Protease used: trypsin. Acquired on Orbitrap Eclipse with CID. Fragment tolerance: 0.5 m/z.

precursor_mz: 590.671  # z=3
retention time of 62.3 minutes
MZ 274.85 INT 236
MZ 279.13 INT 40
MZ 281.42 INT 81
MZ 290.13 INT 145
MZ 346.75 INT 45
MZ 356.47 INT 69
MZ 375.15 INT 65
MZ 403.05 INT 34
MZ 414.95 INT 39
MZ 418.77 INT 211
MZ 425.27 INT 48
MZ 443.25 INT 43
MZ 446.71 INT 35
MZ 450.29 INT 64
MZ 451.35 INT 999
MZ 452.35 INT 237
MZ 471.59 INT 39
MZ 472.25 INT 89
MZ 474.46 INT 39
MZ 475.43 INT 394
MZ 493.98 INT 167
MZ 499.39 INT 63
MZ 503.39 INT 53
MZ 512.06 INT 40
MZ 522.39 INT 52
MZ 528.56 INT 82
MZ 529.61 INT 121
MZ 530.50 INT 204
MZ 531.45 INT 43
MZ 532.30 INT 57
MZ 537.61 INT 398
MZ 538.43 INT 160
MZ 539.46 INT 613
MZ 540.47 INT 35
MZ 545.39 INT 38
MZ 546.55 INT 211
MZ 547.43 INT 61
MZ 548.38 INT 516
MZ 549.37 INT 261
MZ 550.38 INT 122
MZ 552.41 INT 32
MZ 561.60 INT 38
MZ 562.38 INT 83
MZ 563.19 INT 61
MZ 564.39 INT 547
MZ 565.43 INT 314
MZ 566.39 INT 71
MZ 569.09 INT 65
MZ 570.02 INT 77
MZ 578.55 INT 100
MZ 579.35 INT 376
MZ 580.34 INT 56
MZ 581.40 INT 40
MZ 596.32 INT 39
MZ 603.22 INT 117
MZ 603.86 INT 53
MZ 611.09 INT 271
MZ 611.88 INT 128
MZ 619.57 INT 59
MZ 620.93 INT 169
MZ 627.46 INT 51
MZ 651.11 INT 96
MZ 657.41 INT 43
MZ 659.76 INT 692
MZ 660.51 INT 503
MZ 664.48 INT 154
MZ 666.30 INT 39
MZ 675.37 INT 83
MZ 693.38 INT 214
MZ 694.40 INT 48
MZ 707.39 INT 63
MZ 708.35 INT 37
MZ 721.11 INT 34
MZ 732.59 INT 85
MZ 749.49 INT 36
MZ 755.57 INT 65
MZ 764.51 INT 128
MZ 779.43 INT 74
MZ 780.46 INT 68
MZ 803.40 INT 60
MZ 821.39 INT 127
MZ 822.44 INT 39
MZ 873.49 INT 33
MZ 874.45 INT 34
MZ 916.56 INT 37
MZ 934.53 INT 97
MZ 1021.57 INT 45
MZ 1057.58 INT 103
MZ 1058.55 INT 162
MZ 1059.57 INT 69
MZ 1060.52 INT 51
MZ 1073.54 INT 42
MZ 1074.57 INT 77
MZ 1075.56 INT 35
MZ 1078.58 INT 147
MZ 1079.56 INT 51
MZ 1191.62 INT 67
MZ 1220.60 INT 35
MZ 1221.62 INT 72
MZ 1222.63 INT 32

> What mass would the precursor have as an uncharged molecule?
Applying (m/z − 1.00728) × 3 yields 1768.991 Da.

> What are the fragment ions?
y1 = 451.35 | y2 = 579.35 | y2^2+ = 290.13 | y4 = 749.49 | y5^2+ = 418.77 | y6^2+ = 475.43 | y7^2+ = 539.46 | y8^2+ = 620.93 | y9^2+ = 664.48 | y10^2+ = 721.11 | y11^2+ = 764.51 | b4 = 443.25 | b6 = 693.38 | b7 = 821.39 | b8 = 934.53 | b9 = 1021.57 | b10 = 1078.58 | b11 = 1191.62 | b11^2+ = 596.32 | y2-NH3 = 562.38 | y4-NH3 = 732.59 | b4-H2O = 425.27 | b7-H2O = 803.40 | b6-H2O or y3-NH3 = 675.37 | y1 iso1 = 452.35 | y2 iso1 = 580.34 | b6 iso1 = 694.40 | b7 iso1 = 822.44 | b10 iso1 = 1079.56

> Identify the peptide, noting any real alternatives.
LESLSYQLSGLQK(tmtpro)
Assignment confidence: almost certain

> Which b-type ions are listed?
b4, b6, b7, b8, b9, b10 and b11.

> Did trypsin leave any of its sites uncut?
Zero missed sites.

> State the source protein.
Lamin-B2 (LMNB2, Q03252), residues 314 to 326.

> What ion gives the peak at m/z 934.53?
The ion at m/z 934.53 is b8, corresponding to the first 8 residues (LESLSYQL), charge 1+.